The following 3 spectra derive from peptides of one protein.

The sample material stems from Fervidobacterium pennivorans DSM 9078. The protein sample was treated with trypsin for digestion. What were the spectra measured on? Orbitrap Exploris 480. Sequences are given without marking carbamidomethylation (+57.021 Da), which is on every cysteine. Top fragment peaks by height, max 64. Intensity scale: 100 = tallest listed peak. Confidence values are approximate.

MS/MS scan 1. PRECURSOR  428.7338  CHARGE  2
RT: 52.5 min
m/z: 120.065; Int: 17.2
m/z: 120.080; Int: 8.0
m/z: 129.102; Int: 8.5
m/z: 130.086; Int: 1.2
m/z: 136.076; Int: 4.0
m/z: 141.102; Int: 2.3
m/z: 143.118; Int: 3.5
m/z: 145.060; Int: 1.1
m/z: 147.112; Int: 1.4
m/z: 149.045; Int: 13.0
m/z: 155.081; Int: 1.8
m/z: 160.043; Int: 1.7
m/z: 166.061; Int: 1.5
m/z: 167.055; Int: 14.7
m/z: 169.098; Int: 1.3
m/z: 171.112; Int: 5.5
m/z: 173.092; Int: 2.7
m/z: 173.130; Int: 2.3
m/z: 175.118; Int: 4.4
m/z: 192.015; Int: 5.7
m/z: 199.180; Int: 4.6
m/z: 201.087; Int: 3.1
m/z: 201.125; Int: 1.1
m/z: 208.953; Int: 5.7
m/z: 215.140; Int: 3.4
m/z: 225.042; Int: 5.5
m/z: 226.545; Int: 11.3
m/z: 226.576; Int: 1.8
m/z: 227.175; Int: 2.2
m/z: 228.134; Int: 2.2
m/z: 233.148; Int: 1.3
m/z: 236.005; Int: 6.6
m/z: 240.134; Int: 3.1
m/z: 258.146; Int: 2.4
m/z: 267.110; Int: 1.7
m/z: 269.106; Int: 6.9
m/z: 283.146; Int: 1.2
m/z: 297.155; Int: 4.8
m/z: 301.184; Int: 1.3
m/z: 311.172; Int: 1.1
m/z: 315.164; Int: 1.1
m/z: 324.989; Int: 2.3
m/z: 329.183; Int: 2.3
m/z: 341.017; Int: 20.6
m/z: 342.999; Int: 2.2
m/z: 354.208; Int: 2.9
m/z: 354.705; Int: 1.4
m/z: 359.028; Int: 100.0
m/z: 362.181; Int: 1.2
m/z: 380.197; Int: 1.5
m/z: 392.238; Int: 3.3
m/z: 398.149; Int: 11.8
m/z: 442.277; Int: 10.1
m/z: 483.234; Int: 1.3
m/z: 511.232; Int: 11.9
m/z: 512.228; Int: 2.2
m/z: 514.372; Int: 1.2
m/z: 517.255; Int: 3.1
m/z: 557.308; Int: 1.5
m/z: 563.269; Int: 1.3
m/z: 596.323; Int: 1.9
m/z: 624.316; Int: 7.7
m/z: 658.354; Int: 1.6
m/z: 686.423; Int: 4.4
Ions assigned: 120.07 = y1; 215.14 = y2-H2O; 233.15 = y2; 269.11 = b2; 354.21 = y6-H2O(2+); 398.15 = b3; 483.23 = a4; 511.23 = b4; 596.32 = a5; 624.32 = b5
Top candidate: MHEILLT, probability 95%

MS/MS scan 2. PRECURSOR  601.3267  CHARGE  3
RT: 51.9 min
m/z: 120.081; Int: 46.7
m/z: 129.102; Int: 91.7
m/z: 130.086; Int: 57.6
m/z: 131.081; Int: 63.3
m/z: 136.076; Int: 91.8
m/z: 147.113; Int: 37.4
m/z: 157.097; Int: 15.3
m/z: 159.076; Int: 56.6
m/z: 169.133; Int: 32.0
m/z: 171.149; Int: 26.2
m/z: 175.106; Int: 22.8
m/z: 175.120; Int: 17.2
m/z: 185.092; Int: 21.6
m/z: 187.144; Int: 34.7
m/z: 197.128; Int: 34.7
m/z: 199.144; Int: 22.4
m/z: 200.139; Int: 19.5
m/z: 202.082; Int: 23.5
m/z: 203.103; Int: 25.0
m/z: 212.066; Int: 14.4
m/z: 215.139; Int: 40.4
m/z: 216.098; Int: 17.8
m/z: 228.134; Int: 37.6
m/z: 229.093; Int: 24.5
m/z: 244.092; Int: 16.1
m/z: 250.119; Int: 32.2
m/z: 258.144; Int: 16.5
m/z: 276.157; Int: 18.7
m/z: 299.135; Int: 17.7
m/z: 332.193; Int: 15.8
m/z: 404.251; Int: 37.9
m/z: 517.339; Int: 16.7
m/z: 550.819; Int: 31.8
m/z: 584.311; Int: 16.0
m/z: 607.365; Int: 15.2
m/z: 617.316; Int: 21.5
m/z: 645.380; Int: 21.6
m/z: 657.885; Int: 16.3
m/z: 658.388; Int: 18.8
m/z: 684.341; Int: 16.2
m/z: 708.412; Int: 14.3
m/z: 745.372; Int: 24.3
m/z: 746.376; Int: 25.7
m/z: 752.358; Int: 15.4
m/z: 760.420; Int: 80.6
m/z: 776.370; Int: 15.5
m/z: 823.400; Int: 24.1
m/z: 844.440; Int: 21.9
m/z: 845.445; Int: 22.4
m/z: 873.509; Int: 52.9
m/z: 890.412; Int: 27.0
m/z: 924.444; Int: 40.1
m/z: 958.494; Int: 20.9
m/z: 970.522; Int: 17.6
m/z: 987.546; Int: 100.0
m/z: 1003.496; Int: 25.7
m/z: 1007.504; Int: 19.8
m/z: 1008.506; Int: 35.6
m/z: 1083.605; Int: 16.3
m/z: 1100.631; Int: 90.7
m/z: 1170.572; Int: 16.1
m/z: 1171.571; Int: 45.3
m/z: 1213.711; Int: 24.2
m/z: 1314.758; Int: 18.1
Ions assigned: 129.10 = y1-H2O; 130.09 = y1-NH3; 131.08 = a2; 147.11 = y1; 159.08 = b2; 258.14 = y2-H2O; 276.16 = y2; 404.25 = y3; 517.34 = y4; 550.82 = y9(2+); 607.37 = y10(2+); 657.89 = y11(2+); 658.39 = y11(2+)+i; 708.41 = y12(2+); 760.42 = y6; 873.51 = y7; 970.52 = y8-NH3; 987.55 = y8; 1083.61 = y9-NH3; 1100.63 = y9; 1213.71 = y10; 1314.76 = y11
Top candidate: ASNNTTILNIDQIKEK, probability 99%

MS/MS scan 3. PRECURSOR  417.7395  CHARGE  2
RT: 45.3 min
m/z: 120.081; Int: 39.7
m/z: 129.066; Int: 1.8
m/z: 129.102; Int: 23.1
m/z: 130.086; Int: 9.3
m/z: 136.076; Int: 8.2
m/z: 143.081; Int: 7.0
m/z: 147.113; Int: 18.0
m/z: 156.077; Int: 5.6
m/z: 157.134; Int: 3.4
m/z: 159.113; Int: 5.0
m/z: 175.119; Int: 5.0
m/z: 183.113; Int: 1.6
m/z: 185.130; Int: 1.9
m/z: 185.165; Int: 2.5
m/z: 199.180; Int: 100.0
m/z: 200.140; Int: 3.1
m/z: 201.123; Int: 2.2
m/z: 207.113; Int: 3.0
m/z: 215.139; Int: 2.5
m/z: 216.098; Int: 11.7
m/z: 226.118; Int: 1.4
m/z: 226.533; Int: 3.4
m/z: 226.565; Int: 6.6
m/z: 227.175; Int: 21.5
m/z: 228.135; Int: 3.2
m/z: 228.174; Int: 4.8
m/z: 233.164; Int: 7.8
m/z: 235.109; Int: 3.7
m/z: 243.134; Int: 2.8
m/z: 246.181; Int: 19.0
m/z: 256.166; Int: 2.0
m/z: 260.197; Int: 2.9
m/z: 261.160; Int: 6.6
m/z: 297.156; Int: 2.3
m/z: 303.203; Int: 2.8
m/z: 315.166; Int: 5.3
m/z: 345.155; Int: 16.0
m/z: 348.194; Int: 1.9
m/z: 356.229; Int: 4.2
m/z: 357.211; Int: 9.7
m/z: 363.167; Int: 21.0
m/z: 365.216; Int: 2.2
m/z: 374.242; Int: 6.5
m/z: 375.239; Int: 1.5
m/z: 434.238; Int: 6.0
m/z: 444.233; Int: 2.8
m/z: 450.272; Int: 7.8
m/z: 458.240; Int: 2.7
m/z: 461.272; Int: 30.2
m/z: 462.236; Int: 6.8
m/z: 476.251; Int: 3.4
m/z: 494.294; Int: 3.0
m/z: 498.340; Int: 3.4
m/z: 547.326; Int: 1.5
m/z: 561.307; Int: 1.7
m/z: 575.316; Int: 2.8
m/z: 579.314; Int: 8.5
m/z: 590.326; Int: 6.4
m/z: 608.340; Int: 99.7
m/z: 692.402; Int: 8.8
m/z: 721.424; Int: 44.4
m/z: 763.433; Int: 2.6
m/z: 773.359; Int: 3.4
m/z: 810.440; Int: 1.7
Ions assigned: 120.08 = immonium F; 129.10 = y1-H2O; 130.09 = y1-NH3; 143.08 = b2; 147.11 = y1; 228.17 = a3; 246.18 = y2; 256.17 = b3; 303.20 = y3; 450.27 = y4; 561.31 = y5-H2O; 579.31 = y5; 692.40 = y6; 763.43 = y7
Top candidate: AAIEFGVK, probability 99%

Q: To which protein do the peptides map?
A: UDP-glucose 4-epimerase (Ferpe_0104, H9U9S3).

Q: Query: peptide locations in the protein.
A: AAIEFGVK (112-119), MHEILLT (261-267), ASNNTTILNIDQIKEK (310-325).

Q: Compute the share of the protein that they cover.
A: Together they cover 31 out of 353 residues (9%).